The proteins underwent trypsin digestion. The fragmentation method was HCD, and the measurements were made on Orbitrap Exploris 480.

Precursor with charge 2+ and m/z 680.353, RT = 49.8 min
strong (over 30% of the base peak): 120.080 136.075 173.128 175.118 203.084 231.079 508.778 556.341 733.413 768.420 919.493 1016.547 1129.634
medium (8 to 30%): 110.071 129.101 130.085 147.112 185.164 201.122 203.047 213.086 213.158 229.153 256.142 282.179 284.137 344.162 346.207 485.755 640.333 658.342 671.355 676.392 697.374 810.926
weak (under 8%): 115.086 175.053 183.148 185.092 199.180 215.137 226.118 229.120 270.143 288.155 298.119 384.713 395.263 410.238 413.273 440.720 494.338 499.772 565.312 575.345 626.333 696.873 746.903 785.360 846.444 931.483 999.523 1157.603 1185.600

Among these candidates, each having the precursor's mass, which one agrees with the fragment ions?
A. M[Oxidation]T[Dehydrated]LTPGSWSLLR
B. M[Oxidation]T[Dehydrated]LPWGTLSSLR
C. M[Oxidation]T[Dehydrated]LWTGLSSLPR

Selected: B, M[Oxidation]T[Dehydrated]LPWGTLSSLR.

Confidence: highly likely
Labelled peaks: 175.12 y1 | 575.35 y5 | 676.39 y6 | 733.41 y7 | 919.49 y8 | 1016.55 y9 | 508.78 y9++ | 1129.63 y10 | 565.31 y10++ | 231.08 b2 | 344.16 b3 | 785.36 b7 | 1185.60 b11 | 999.52 y9-NH3 | 499.77 y9-H2O++ | 203.08 a2 | 1157.60 a11 | 671.36 parent-H2O++ | 173.13 LS-CO internal | 201.12 LS internal | 215.14 TL internal | 256.14 PW-CO internal | 270.14 LSS-H2O internal | 284.14 PW internal | 288.16 LSS internal